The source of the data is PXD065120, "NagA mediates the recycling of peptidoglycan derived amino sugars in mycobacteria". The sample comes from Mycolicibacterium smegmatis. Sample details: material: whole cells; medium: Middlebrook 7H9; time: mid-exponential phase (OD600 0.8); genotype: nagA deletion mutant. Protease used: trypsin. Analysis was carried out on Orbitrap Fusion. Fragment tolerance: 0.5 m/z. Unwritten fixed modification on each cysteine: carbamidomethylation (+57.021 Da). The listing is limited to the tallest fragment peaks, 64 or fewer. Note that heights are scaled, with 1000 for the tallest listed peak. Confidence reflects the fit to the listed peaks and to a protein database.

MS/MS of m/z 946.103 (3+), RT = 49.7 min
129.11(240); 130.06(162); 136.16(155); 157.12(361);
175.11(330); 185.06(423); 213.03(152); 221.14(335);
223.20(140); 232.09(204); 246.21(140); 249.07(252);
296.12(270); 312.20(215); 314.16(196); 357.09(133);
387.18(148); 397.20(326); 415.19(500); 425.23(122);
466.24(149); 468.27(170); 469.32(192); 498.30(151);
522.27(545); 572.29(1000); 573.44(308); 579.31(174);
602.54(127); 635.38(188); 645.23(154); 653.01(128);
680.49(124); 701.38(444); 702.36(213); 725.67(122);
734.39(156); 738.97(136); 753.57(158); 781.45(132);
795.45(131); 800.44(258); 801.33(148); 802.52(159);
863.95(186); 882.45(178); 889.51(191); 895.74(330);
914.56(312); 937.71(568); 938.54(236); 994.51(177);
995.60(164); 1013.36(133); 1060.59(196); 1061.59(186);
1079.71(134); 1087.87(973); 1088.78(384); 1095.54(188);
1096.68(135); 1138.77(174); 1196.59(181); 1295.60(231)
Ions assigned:
  136.16 Y immonium
  157.12 y1-H2O
  175.11 y1
  221.14 a2
  246.21 y2
  249.07 b2
  415.19 b4-H2O
  469.32 y9²⁺
  572.29 y6
  573.44 y6 iso1
  645.23 b6-H2O
  680.49 y13²⁺
  701.38 y7
  702.36 y7 iso1
  725.67 y21³⁺
  795.45 y15²⁺
  800.44 y8
  801.33 y8 iso1
  895.74 y17²⁺
  994.51 y10
  1087.87 y21²⁺
  1095.54 y11
  1096.68 y11 iso1
Shortlist:
1) M[Oxidation]TPSETPSSITVDDTYTGHVEPGTAAR | 99%
Theoretical neutral mass: 2835.2869 Da | Matched intensity: 45% | Bonds covered: 13 of 26 | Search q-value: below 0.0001 | Precursor neutral mass: 2835.287 Da | Order not fixed by the main ion series: M1-T2, P3-T6, P7-I10, T11-V12, T15-Y16, P22-A25